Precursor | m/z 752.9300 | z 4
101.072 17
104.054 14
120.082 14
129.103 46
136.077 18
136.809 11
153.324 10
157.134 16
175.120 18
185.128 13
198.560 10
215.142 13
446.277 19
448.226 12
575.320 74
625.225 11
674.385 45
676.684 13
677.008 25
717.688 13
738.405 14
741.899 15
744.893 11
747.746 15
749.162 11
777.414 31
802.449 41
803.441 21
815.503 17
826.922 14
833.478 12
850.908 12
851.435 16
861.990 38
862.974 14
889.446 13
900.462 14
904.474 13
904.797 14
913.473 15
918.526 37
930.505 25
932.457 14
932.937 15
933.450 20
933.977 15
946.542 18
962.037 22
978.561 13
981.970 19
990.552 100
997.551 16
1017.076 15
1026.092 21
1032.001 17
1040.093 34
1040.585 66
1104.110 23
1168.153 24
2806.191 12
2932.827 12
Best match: ITEEALREIIARAAQGISGVQQVESALR
ID confidence: high
Molecular formula: C128H222N40O43; Calculated monoisotopic mass: 3007.6414 Da; Precursor error: +16.4 ppm; Explained intensity: 48%; Cleavages seen: 12 of 27; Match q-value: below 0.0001; Species: Acididesulfobacillus acetoxydans; Neutral mass: 3007.691 Da; Residues whose order the peaks leave open: I1-T2, E3-Q15, S25-L27
Ions assigned: 101.07 = Q immonium, 175.12 = y1, 215.14 = b2, 446.28 = y4, 575.32 = y5, 674.39 = y6, 802.45 = y7, 833.48 = b15^2, 861.99 = b16^2, 913.47 = y8-NH3, 918.53 = b17^2, 930.51 = y8, 962.04 = b18^2, 990.55 = b19^2, 1040.09 = b20^2, 1040.59 = b20^2 iso1, 1104.11 = b21^2, 1168.15 = b22^2

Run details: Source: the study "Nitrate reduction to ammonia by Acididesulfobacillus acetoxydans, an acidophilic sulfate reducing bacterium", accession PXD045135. Sample species: Acididesulfobacillus acetoxydans. Sample details: strain: DSM 29876; material: cells; medium: anoxic basal medium with glycerol and yeast extract; time: mid-exponential phase; treatment: nitrate as electron acceptor (20 mM nitrate). Digestion enzyme: trypsin. Peptides were fragmented with HCD and the spectra were recorded on Orbitrap Exploris 480.